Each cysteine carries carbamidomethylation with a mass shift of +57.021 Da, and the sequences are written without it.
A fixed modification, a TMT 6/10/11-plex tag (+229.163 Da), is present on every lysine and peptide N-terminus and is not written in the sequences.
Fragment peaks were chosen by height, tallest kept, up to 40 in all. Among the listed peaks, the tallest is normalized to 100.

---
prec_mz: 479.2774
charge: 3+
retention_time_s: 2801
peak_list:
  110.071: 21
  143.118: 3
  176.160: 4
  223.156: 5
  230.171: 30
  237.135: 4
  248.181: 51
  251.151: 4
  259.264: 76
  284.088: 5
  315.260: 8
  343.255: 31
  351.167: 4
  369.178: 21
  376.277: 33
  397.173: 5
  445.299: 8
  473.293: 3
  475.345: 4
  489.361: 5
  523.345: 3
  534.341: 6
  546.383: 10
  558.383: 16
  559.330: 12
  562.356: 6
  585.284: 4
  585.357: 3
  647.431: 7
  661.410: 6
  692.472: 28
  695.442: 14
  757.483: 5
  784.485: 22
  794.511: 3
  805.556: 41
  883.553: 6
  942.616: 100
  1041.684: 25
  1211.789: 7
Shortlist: {"IPM[Oxidation]TSDGLK": "very likely"}
Mods: oxidation on M3
Molecular formula: C57[13C]8H112N12[15N]2O19S
Calculated mass: 1434.8158 Da
Intensity explained: 20%
Cleavages seen: 5 of 8
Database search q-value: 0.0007
Species: Bacillus subtilis
Precursor neutral mass: 1434.810 Da
Residues the ladder does not order: P2-S5
Fragment matches: 230.171 -> whole tag, 315.260 -> a1, 343.255 -> b1, 376.277 -> y1, 489.361 -> y2, 523.345 -> b3-CH4SO, 546.383 -> y3, 661.410 -> y4

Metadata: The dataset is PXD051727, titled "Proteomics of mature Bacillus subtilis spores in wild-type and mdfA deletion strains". Species of origin: Bacillus subtilis PY79. Experimental condition: strain: PY79; material: mature spores; extract: high pH reversed-phase peptide fraction; fraction: 5. Digest: trypsin. What were the spectra measured on? Orbitrap Fusion.